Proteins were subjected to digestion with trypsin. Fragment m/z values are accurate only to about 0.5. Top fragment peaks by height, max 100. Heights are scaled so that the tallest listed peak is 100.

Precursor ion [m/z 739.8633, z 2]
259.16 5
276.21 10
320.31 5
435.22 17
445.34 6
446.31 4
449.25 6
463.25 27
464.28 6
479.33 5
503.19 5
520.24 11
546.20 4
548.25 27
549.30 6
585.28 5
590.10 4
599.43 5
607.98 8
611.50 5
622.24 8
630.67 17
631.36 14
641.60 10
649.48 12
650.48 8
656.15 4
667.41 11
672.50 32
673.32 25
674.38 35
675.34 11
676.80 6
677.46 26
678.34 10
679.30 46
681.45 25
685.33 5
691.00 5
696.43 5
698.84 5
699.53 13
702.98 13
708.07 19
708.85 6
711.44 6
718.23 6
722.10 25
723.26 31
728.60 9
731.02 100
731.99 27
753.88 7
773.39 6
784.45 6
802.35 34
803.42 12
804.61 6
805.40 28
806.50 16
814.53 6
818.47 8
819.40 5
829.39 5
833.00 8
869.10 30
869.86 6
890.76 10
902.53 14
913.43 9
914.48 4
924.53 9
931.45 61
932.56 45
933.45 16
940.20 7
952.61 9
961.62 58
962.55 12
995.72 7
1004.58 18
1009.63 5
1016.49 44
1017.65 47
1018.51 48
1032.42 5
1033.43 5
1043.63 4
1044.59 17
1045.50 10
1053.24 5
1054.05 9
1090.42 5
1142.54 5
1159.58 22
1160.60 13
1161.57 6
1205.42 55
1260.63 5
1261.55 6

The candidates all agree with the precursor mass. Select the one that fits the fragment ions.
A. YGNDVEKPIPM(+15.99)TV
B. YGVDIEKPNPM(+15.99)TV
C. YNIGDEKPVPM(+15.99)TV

Answer: B (YGVDIEKPNPM(+15.99)TV).

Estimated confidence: confident
Fragment annotation: b4 at 435.22, y4 at 463.25, y4 iso1 at 464.28, a5 at 520.24, b5 at 548.25, b5 iso1 at 549.30, y6 at 674.38, y6 iso1 at 675.34, b12++ at 681.45, parent-H2O++ at 731.02, y7-H2O at 784.45, y7 at 802.35, y7 iso1 at 803.42, b7 at 805.40, b7 iso1 at 806.50, b8 at 902.53, y8-H2O at 913.43, y8 at 931.45, y8 iso1 at 932.56, b9 at 1016.49, y9 at 1044.59, y9 iso1 at 1045.50, y10-NH3 at 1142.54, y10 at 1159.58, y10 iso1 at 1160.60, b11 at 1260.63